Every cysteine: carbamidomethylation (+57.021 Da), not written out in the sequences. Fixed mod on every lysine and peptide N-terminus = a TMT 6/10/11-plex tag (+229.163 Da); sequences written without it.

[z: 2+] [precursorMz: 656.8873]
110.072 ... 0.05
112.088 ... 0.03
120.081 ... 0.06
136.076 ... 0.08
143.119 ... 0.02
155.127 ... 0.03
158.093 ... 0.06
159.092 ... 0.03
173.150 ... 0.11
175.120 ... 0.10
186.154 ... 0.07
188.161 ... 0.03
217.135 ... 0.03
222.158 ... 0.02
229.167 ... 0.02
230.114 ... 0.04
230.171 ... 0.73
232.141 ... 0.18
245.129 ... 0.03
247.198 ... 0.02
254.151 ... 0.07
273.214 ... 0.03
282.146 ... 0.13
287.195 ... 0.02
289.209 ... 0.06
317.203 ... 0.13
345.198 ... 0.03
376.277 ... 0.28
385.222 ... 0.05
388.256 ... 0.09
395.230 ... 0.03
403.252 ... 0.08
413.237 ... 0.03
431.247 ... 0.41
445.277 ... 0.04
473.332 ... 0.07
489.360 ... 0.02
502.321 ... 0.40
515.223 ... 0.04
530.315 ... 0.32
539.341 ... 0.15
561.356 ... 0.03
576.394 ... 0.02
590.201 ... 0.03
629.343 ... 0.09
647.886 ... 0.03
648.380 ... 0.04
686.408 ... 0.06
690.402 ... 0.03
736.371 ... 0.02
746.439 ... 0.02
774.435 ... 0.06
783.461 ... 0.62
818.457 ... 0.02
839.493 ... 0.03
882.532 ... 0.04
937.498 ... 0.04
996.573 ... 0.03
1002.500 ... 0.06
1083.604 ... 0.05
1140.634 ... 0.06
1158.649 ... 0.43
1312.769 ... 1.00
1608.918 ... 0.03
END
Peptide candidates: {"SNVPFYK": "firm"}
Bond coverage: 6 of 6; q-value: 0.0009; Termini: one end was not made by the enzyme; Residues the ladder does not order: none
Matched peaks: 376.28 [y1], 539.34 [y2], 686.41 [y3], 783.46 [y4], 882.53 [y5], 996.57 [y6], 317.20 [b1], 431.25 [b2], 530.32 [b3], 774.44 [b5], 937.50 [b6], 413.24 [b2-H2O], 289.21 [a1], 403.25 [a2], 502.32 [a3], 746.44 [a5], 647.89 [precursor-H2O++], 648.38 [precursor-NH3++], 1312.77 [precursor], 217.14 [int(PF-CO)], 245.13 [int(PF)], 120.08 [imm F], 136.08 [imm Y], 230.17 [cleaved tag]

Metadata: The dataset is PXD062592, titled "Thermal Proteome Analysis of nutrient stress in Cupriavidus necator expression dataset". The sample comes from Cupriavidus necator H16. Protein cleavage by trypsin. The data come from Q Exactive. Fragment peaks have been charge-reduced to 1+ wherever their charge could be determined.